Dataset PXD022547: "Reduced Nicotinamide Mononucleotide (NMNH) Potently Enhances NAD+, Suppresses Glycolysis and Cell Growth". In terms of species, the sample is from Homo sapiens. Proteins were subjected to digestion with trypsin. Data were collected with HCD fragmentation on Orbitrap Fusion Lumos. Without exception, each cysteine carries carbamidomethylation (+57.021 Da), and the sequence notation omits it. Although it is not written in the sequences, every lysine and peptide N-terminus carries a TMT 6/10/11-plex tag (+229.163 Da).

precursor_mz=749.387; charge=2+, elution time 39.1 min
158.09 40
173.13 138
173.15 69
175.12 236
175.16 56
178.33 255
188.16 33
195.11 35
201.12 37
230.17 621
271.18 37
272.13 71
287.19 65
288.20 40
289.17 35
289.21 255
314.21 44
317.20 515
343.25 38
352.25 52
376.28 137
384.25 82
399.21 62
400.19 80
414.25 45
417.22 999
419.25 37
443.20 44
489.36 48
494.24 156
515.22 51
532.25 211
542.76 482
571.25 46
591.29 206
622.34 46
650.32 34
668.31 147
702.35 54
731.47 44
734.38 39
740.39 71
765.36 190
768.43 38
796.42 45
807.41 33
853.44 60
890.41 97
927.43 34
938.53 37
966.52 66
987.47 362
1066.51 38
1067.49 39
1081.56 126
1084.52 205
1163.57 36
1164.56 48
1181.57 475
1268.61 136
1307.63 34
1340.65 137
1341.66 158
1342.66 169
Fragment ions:
175.12  y1
289.17  y2
417.22  y3
532.25  y4
702.35  y6
890.41  y8
987.47  y9
494.24  y9++
1084.52  y10
542.76  y10++
1181.57  y11
591.29  y11++
317.20  b1
414.25  b2
796.42  b6
853.44  b7
966.52  b8
1081.56  b9
158.09  y1-NH3
272.13  y2-NH3
399.21  y3-H2O
400.19  y3-NH3
515.22  y4-NH3
1067.49  y10-NH3
289.21  a1
938.53  a8
740.39  precursor-H2O++
195.11  int PP
571.25  int PGMGLN[Deamidated]
230.17  tag ion
Putative IDs:
  SPPPGMGLN[Deamidated]QNR (near certain, 99%)
Intensity explained: 69%; Backbone bonds with an ion: 10 of 11; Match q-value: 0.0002; From protein: Splicing factor, proline- and glutamine-rich (SFPQ, P23246)